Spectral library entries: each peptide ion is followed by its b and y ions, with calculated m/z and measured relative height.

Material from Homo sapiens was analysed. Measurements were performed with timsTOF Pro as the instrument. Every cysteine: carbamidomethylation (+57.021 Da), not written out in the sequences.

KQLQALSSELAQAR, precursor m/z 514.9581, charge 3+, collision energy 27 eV
341.716, 235 <b6++>; 387.709, 88 <y7++>; 445.252, 421 <y4+>; 498.303, 323 <b4+>; 558.336, 999 <y5+>; 569.341, 411 <b5+>; 769.457, 196 <b7+>; 774.410, 225 <y7+>;
856.489, 98 <b8+>; 861.442, 176 <y8+>; 974.527, 480 <y9+>; 985.531, 108 <b9+>

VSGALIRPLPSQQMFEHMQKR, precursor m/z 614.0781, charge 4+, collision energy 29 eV
303.214, 864 <y2+>; 488.245, 468 <y7++>; 617.795, 999 <y9++>; 674.391, 354 <b13++>; 697.436, 198 <b7+>; 699.372, 406 <y5+>; 773.866, 250 <y12++>; 828.414, 531 <y6+>;
907.572, 229 <b9+>; 975.483, 125 <y7+>

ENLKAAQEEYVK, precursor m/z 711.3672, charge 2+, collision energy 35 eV
244.093, 999 <b2+>; 246.181, 505 <y2+>; 357.177, 608 <b3+>; 409.245, 216 <y3+>; 485.272, 453 <b4+>; 538.287, 505 <y4+>; 556.309, 422 <b5+>; 627.346, 494 <b6+>;
667.330, 103 <y5+>; 866.425, 237 <y7+>; 884.447, 93 <b8+>; 937.463, 124 <y8+>; 1013.490, 525 <b9+>; 1065.557, 237 <y9+>; 1176.553, 103 <b10+>; 1275.622, 360 <b11+>

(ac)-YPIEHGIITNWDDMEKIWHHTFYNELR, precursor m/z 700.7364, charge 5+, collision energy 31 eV
288.203, 242 <y2+>; 417.246, 257 <y3+>; 471.738, 409 <y7++>; 531.289, 439 <y4+>; 540.267, 431 <y8++>; 590.803, 356 <b10++>; 608.797, 613 <y9++>; 694.352, 288 <y5+>;
701.836, 363 <y10++>; 758.378, 999 <y11++>; 822.426, 166 <y12++>; 841.420, 674 <y6+>; 942.468, 250 <y7+>; 952.467, 363 <y14++>; 1009.981, 477 <y15++>; 1067.494, 394 <y16++>;
1079.527, 333 <y8+>; 1216.586, 363 <y9+>

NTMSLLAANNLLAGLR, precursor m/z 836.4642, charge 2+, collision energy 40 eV
288.203, 525 <y2+>; 345.224, 706 <y3+>; 347.138, 565 <b3+>; 416.262, 777 <y4+>; 434.170, 888 <b4+>; 529.346, 404 <y5+>; 547.254, 565 <b5+>; 642.430, 111 <y6+>;
660.339, 121 <b6+>; 731.376, 111 <b7+>; 756.473, 545 <y7+>; 870.516, 222 <y8+>; 941.553, 575 <y9+>; 1012.590, 999 <y10+>; 1125.674, 676 <y11+>; 1143.583, 222 <b11+>;
1238.758, 101 <y12+>; 1256.667, 101 <b12+>; 1325.790, 101 <y13+>; 1327.704, 303 <b13+>; 1456.830, 91 <y14+>

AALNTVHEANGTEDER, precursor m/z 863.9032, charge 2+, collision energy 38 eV
419.188, 575 <y3+>; 707.383, 479 <b7+>; 891.380, 999 <y8+>; 907.463, 123 <b9+>; 1021.506, 137 <b10+>; 1157.482, 616 <y10+>; 1256.550, 287 <y11+>; 1423.645, 588 <b14+>;
1471.641, 274 <y13+>

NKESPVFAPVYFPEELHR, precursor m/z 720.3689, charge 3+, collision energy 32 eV
312.178, 692 <y2+>; 372.188, 377 <b3+>; 390.704, 552 <y6++>; 401.708, 421 <b7++>; 437.227, 762 <b8++>; 459.220, 193 <b4+>; 464.238, 622 <y7++>; 485.753, 999 <b9++>;
535.287, 421 <b10++>; 545.769, 324 <y8++>; 554.305, 614 <y4+>; 556.273, 359 <b5+>; 616.819, 666 <b11++>; 643.830, 771 <y10++>; 655.341, 350 <b6+>; 679.349, 289 <y11++>;
683.347, 517 <y5+>; 780.400, 771 <y6+>; 802.409, 780 <b7+>; 802.417, 315 <y13++>; 803.401, 342 <b14++>; 873.446, 552 <b8+>; 894.459, 184 <y15++>; 927.468, 911 <y7+>;
1069.568, 79 <b10+>; 1090.532, 639 <y8+>; 1189.600, 79 <y9+>; 1232.631, 359 <b11+>; 1286.653, 79 <y10+>; 1379.699, 210 <b12+>

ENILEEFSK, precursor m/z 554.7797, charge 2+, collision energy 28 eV
244.093, 248 <b2+>; 357.177, 380 <b3+>; 381.213, 438 <y3+>; 470.261, 239 <b4+>; 510.256, 669 <y4+>; 639.298, 677 <y5+>; 752.383, 999 <y6+>; 865.467, 182 <y7+>;
962.447, 198 <b8+>; 979.509, 198 <y8+>

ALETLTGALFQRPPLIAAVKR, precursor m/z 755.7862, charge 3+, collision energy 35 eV
329.224, 102 <y6++>; 415.219, 550 <b4+>; 473.319, 316 <y4+>; 482.819, 612 <y9++>; 528.303, 92 <b5+>; 624.899, 520 <y11++>; 629.350, 326 <b6+>; 686.372, 571 <b7+>;
698.433, 968 <y12++>; 748.417, 112 <b14++>; 757.409, 652 <b8+>; 790.493, 428 <y14++>; 819.004, 642 <y15++>; 867.577, 92 <y8+>; 869.528, 999 <y16++>; 926.070, 560 <y17++>;
964.630, 102 <y9+>; 976.594, 540 <y18++>; 1041.115, 92 <y19++>

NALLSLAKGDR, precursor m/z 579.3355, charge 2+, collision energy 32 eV
186.087, 999 <b2+>; 299.171, 552 <b3+>; 412.255, 259 <b4+>; 475.262, 106 <y4+>; 546.299, 623 <y5+>; 659.383, 376 <y6+>; 746.416, 858 <y7+>; 859.500, 353 <y8+>;
868.525, 118 <b9+>; 972.584, 118 <y9+>